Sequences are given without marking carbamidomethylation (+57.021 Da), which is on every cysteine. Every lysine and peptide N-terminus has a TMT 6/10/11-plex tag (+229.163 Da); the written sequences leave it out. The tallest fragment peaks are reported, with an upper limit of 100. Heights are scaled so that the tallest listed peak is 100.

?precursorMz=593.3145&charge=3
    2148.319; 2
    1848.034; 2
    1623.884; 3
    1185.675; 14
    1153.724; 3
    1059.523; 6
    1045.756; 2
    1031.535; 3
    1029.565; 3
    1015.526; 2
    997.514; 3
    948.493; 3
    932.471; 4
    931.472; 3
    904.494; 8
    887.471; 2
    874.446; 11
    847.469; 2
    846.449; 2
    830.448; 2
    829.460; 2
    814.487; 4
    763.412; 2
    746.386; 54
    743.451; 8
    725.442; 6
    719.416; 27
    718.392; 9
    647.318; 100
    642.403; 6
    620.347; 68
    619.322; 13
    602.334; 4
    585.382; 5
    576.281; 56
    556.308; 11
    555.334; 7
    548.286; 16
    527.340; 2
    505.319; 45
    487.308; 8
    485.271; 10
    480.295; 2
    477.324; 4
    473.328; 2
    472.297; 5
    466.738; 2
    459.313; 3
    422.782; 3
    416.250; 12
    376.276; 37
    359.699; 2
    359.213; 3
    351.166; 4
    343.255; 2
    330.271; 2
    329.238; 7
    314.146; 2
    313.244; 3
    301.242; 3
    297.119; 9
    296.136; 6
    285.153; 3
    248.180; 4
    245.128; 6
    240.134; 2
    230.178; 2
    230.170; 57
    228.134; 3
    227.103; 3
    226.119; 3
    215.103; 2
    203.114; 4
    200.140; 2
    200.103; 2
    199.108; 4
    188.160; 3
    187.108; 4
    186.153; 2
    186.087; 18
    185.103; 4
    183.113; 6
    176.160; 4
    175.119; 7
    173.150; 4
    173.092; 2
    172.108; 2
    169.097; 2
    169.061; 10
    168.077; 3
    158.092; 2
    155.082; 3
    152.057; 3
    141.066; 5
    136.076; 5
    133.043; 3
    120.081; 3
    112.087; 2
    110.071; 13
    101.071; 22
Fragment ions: 376.276 y(1), 505.319 y(2), 620.347 y(3), 719.416 y(4), 847.469 y(5), 904.494 y(6), 416.250 b(1), 576.281 b(2), 647.318 b(3), 746.386 b(4), 874.446 b(5), 931.472 b(6), 1059.523 b(7), 487.308 y(2)-H2O, 602.334 y(3)-H2O, 829.460 y(5)-H2O, 830.448 y(5)-NH3, 887.471 y(6)-NH3, 1015.526 y(7)-NH3, 548.286 a(2), 619.322 a(3), 718.392 a(4), 846.449 a(5), 1031.535 a(7), 158.092 internal-QG-CO, 186.087 internal-QG, 187.108 internal-VD-CO, 200.140 internal-VQ-CO, 215.103 internal-VD, 228.134 internal-VQ, 285.153 internal-VQG, 314.146 internal-QGQ, 101.071 immonium Q, 133.043 immonium C(cam), 230.170 cleaved tag
Hits:
* WCAVQGQVDEK 99%
Mods: only the fixed ones
Chemical formula: C72[13C]8H126N18[15N]2O23S
Mass error: -1.0 ppm
Explained intensity: 69%
Cleavages seen: 10 of 10
Measured neutral mass: 1776.922 Da
Stretches of unproven order: none

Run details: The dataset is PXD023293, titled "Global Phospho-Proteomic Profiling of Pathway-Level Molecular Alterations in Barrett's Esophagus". Sample source (organism): Homo sapiens. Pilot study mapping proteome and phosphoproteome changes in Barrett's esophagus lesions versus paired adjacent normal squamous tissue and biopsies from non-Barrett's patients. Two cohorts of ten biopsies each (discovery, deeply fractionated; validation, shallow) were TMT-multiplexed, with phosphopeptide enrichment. Protein cleavage by trypsin. Analysis was carried out on Q Exactive HF-X. Fragment m/z values are singly charged equivalents where a charge could be assigned, and as recorded otherwise.